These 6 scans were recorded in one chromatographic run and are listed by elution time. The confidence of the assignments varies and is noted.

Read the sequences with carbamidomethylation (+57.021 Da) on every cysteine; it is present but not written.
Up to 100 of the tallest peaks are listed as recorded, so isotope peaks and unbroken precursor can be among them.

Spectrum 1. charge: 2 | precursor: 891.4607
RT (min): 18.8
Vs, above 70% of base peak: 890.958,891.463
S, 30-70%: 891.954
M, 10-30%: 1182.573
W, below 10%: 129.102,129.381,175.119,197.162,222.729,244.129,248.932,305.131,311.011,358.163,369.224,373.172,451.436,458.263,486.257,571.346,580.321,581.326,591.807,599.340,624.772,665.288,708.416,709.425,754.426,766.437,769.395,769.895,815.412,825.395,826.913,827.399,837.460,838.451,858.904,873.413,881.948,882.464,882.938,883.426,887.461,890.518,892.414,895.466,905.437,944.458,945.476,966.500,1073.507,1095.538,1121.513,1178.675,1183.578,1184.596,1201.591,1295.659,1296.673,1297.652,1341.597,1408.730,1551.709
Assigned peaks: y1 +R = 175.119, y3 +PP = 369.224, y5 +PN = 580.321, y6 +K = 708.416, y7 +E = 837.460, y8 +E = 966.500, y9 +E = 1095.538, y10 +S = 1182.573, y11 +L = 1295.659, y12 +I = 1408.730, y13 2+ +E = 769.395, y14 2+ +D = 826.913, b2 +KD = 244.129, b3 +E = 373.172, b4 +I = 486.257, b5 +L = 599.340, b7 +SE = 815.412, b8 +E = 944.458, b9 +E = 1073.507, b10 +K = 1201.591, a4 = 458.263, a5 = 571.346, precursor-H2O 2+ = 881.948, precursor 2+ = 890.958, int(DEI) = 358.163, y5 isotope = 581.326, y6 isotope = 709.425, y13 2+ isotope = 769.895, precursor 2+ isotope = 891.463, y10 isotope = 1183.578, y11 isotope = 1296.673
Proposed peptide: KDEILSEEEKPNPPR with an M+1 precursor
Match probability: 99%
Modified residues: none
Molecular formula: C76H125N21O28
Explained intensity: 74%
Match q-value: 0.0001

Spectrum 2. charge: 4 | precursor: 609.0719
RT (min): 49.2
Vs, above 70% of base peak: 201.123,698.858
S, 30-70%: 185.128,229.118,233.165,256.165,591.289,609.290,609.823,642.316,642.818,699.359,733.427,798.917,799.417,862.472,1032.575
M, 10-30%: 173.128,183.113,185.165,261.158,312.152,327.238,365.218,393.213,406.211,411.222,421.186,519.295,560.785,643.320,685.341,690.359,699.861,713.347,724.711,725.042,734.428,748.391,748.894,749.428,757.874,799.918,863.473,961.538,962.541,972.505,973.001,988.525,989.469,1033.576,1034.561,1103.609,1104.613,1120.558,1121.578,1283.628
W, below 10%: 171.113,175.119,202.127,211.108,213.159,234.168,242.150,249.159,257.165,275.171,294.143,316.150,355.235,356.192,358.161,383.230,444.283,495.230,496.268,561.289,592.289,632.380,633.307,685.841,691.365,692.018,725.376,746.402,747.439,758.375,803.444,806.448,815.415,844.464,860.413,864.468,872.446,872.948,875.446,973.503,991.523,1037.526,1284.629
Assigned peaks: y3 +CNK = 421.186, y5 +GI = 591.289, y6 +V = 690.359, y7 +I = 803.444, y9 +GQ = 988.525, y13 2+ = 757.874, y15 2+ +TK = 872.446, y17 2+ +SL = 972.505, b2 +FL = 261.158, b14 2+ = 815.415, b19 3+ = 724.711, a2 = 233.165, a2 isotope = 234.168, y5 isotope = 592.289, y6 isotope = 691.365, b19 3+ isotope = 725.042, b19 3+ 2nd isotope = 725.376, y13 2+ isotope = 758.375, y15 2+ isotope = 872.948, y17 2+ isotope = 973.001, y17 2+ 2nd isotope = 973.503
Proposed peptide: FLVESLTKPEHYGQIVGICNK with an M+1 precursor
Match probability: 99%
Modified residues: only the fixed ones
Molecular formula: C110H174N28O32S
Explained intensity: 16%
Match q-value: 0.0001

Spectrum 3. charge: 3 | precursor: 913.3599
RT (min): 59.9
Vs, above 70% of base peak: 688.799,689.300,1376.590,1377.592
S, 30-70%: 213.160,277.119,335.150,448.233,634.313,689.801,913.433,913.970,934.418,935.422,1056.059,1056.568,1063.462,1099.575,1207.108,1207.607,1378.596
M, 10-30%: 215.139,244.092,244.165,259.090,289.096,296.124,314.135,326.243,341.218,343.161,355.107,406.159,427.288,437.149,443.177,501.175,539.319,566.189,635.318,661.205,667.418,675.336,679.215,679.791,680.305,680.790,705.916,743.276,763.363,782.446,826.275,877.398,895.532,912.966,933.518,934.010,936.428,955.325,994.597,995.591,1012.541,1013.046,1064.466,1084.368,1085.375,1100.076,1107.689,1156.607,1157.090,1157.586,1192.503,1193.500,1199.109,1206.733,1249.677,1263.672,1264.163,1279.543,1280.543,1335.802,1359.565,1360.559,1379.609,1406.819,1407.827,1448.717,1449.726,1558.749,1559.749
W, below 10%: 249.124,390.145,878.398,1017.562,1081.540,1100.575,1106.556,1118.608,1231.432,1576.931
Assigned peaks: y2 +CR = 335.150, y3 +I = 448.233, y4 +W = 634.313, y5 +E = 763.363, y6 +N = 877.398, y7 +G = 934.418, y8 +E = 1063.462, y9 +E = 1192.503, y10 +S = 1279.543, y11 +P = 1376.590, y11 2+ = 688.799, b5 = 679.215, b7 +FE = 955.325, b8 +E = 1084.368, b9 +F = 1231.432, y11-NH3 = 1359.565, y11-H2O 2+ = 679.791, b4-H2O = 501.175, b5-H2O = 661.205, int(EPS-H2O) = 296.124, int(EPS) = 314.135, int(TCQ) = 390.145, int(FEE) = 406.159, int(CFE) = 437.149, int(EPSE) = 443.177, int(CFEE) = 566.189, y4 isotope = 635.318, y11 2+ isotope = 689.300, y11 2+ 2nd isotope = 689.801, y6 isotope = 878.398, y7 isotope = 935.422, y7 2nd isotope = 936.428, y8 isotope = 1064.466, b8 isotope = 1085.375, y9 isotope = 1193.500, y10 isotope = 1280.543, y11-NH3 isotope = 1360.559, y11 isotope = 1377.592, y11 2nd isotope = 1378.596, y11 3rd isotope = 1379.609
Proposed peptide: ETCQCFEEFEPSEEGNEWICR with an M+2 precursor
Match probability: 99%
Modified residues: only the fixed ones
Molecular formula: C114H162N30O43S3
Explained intensity: 50%
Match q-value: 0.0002

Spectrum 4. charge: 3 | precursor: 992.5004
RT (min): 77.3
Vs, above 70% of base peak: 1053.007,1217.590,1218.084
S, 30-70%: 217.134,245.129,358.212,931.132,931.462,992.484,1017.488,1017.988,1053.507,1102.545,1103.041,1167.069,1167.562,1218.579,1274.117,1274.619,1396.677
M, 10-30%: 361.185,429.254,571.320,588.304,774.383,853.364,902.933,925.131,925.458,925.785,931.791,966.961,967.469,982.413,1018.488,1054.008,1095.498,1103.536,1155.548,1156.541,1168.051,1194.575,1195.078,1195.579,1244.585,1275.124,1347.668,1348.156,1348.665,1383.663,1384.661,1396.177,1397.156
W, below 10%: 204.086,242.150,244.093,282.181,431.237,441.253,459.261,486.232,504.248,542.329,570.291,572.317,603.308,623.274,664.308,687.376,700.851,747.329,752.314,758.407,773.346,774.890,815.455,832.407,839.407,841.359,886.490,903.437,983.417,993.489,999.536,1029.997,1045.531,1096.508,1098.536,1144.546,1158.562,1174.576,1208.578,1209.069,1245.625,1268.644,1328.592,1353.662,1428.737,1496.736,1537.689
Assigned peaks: y7 = 832.407, y10 +PWE = 1244.585, y11 2+ +R = 700.851, y12 2+ +F = 774.383, y14 2+ +QE = 902.933, y15 2+ +Q = 966.961, y16 2+ +T = 1017.488, y17 2+ +A = 1053.007, y18 2+ +V = 1102.545, y19 2+ +E = 1167.069, y20 2+ +T = 1217.590, y21 2+ +L = 1274.117, y22 2+ +F = 1347.668, y23 2+ +P = 1396.177, y23 3+ = 931.132, b3 +ALP = 282.181, b4 +F = 429.254, b5 +L = 542.329, b13 = 1428.737, y11-NH3 = 1383.663, y19-NH3 2+ = 1158.562, y20-H2O 2+ = 1208.578, int(PF-CO) = 217.134, int(PF) = 245.129, int(LPF) = 358.212, int(PFLT) = 459.261, int(PFLTE) = 588.304, y12 2+ isotope = 774.890, y14 2+ isotope = 903.437, y23 3+ isotope = 931.462, y23 3+ 2nd isotope = 931.791, y15 2+ isotope = 967.469, y16 2+ isotope = 1017.988, y16 2+ 2nd isotope = 1018.488, y17 2+ isotope = 1053.507, y17 2+ 2nd isotope = 1054.008, y18 2+ isotope = 1103.041, y18 2+ 2nd isotope = 1103.536, y19 2+ isotope = 1167.562, y20-H2O 2+ isotope = 1209.069, y20 2+ isotope = 1218.084, y20 2+ 2nd isotope = 1218.579, y21 2+ isotope = 1274.619, y21 2+ 2nd isotope = 1275.124, y11-NH3 isotope = 1384.661, y23 2+ isotope = 1396.677
Proposed peptide: ALPFLTEVATQQEFRPWEVSELS(fo)NR
Match probability: 80%
Other possibilities: something else (20%)

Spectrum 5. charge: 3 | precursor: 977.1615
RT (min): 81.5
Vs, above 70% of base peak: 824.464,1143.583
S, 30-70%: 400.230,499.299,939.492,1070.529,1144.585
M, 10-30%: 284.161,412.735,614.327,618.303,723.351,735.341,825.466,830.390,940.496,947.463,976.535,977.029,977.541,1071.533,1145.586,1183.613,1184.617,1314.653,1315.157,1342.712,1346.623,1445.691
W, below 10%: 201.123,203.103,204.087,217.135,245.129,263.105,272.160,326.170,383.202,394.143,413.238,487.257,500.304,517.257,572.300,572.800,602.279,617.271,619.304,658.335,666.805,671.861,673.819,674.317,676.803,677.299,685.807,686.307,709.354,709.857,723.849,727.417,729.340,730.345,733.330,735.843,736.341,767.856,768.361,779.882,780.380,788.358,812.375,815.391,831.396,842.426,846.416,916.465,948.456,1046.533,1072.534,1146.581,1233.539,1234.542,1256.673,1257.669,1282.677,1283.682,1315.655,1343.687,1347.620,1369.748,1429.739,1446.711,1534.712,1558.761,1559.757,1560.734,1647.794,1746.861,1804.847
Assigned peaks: y4 = 517.257, y5 +T = 618.303, y6 +D = 733.330, y7 +L = 846.416, y8 +T = 947.463, y9 +V = 1046.533, y10 +P = 1143.583, y10 2+ = 572.300, y11 +L = 1256.673, y12 +I = 1369.748, b2 +SL = 201.123, b3 +A = 272.160, b9 = 830.390, b9-H2O = 812.375, int(LPD) = 326.170, y10 2+ isotope = 572.800, y5 isotope = 619.304, b9 isotope = 831.396, y10 isotope = 1144.585, y10 2nd isotope = 1145.586, y10 3rd isotope = 1146.581, y11 isotope = 1257.669
Proposed peptide: SLAEN(deam)GSGLPDGSTTVAILPVTLDTPMNR with an M+2 precursor
Match probability: 90%
Modified residues: deamidation on N5
Molecular formula: C124H207N33O46S
Explained intensity: 24%

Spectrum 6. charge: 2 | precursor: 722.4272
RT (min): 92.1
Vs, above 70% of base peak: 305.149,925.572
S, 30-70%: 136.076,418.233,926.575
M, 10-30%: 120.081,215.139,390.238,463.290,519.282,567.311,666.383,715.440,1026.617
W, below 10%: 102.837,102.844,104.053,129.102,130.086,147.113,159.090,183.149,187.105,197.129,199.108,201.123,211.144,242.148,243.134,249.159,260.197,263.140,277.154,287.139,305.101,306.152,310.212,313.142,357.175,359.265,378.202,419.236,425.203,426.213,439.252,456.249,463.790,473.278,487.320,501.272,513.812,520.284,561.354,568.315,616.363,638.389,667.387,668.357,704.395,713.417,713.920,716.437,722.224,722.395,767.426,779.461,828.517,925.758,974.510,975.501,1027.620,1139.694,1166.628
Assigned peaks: y1 +K = 147.113, y2 +I = 260.197, y3 +V = 359.265, y4 +Q = 487.320, y5 +E = 616.363, y6 +V = 715.440, y7 +I = 828.517, y8 +P = 925.572, y8 2+ = 463.290, y9 +T = 1026.617, y9 2+ = 513.812, y10 +L = 1139.694, b2 +(fo)-LY = 305.149, b3 +L = 418.233, b4 +T = 519.282, y1-H2O = 129.102, y1-NH3 = 130.086, y10-H2O 2+ = 561.354, b2-H2O = 287.139, b4-H2O = 501.272, a2 = 277.154, a3 = 390.238, precursor-H2O 2+ = 713.417, int(PI-CO) = 183.149, int(LT-H2O) = 197.129, int(TP) = 199.108, int(PI) = 211.144, int(LT) = 215.139, int(PIV) = 310.212, int(VEQ) = 357.175, int(YLT) = 378.202, int(PIVE) = 439.252, int(PIVEQ) = 567.311, int(PIVEQV) = 666.383, imm. Y = 136.076, b2 isotope = 306.152, b3 isotope = 419.236, y8 2+ isotope = 463.790, b4 isotope = 520.284, int(PIVEQ) isotope = 568.315, int(PIVEQV) isotope = 667.387, precursor-H2O 2+ isotope = 713.920, y8 isotope = 926.575, y9 isotope = 1027.620
Proposed peptide: (fo)-LYLTPIVEQVIK
Match probability: 90%
Modified residues: formylation on the N-terminus
Molecular formula: C69H114N14O19
Explained intensity: 86%
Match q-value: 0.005

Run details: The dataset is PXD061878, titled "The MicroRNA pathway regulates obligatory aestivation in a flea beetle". The biological source of the sample is Psylliodes chrysocephalus. Sample details: material: whole body, adult females (pool of 4). Protease: trypsin. Precursors were fragmented using HCD; instrument: Q Exactive.